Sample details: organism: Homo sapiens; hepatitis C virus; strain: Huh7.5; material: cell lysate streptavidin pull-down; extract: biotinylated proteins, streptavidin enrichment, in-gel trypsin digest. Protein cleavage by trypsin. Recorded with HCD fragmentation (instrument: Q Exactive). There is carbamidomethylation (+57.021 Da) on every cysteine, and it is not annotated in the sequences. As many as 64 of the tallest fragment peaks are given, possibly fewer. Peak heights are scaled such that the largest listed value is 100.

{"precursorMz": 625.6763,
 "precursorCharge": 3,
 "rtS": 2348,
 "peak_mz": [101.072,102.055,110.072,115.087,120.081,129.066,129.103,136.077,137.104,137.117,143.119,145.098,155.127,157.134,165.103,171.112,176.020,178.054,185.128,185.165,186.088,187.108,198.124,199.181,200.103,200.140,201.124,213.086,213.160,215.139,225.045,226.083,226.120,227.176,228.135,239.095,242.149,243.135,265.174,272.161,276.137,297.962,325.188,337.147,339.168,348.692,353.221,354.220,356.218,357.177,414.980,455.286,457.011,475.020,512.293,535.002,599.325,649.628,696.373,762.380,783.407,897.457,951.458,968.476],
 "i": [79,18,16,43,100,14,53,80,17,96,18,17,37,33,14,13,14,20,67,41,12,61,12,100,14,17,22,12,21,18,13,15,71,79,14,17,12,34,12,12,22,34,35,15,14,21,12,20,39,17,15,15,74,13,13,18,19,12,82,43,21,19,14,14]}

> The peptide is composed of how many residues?
18 residues.

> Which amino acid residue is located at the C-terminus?
K, that is, lysine.

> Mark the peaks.
101.072 is Q immonium; 102.055 is E immonium; 137.117 is y1-H2O; 155.127 is y1; 199.181 is a2; 227.176 is b2; 265.174 is y2-H2O; 325.188 is internal-VQP; 339.168 is internal-EVQ-H2O; 348.692 is y7²⁺; 354.220 is y3; 356.218 is b3; 357.177 is internal-EVQ; 455.286 is b4; 512.293 is y5; 599.325 is y6; 696.373 is y7; 783.407 is y8; 897.457 is y9; 951.458 is y10-NH3; 968.476 is y10

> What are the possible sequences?
LLEVQPQVANSPSSAAQK(+8.01), 99%

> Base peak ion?
For m/z 199.181, the assignment is a2: the first 2 residues (LL), charge 1+, minus CO.

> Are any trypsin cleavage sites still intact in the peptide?
No missed cleavages.

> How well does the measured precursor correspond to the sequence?
Calc. m/z 625.6736, error +4.4 ppm.